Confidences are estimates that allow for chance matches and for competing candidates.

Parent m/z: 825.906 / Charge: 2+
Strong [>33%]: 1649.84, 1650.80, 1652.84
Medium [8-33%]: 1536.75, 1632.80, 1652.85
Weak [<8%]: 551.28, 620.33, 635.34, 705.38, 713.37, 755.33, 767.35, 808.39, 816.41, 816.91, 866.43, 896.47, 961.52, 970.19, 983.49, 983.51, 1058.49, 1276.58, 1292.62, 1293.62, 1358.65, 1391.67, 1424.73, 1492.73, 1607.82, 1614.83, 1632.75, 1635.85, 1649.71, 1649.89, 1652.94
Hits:
1. GTTVDGHSYIASSVEK, probability 0.90
PTMs: none; Chemical formula: C70H111N19O27; Calculated monoisotopic mass: 1649.7897 Da; Share of listed intensity explained: 43%; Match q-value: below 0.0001; Residues whose order the peaks leave open: G1-T2, D5-H7, Y9-I10, A11-S13, V14-K16
Fragment matches:
620.33 y6+
755.33 b8+
816.91 precursor-H2O++
896.47 y8+
983.51 y9+
1276.58 b13+
1292.62 y12+
1391.67 y13+
1492.73 y14+
1650.80 precursor+

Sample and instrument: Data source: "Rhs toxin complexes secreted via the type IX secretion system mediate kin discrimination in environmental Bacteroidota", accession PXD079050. In terms of species, the sample is from Chryseobacterium nematophagum. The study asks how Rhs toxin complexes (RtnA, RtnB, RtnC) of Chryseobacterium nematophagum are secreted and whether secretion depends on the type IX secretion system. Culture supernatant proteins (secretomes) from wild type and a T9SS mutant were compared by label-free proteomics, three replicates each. Experimental condition: material: culture supernatant (secreted proteins); time: overnight culture; extract: TCA precipitation. Proteolysis: trypsin. The measurements were made on timsTOF HT.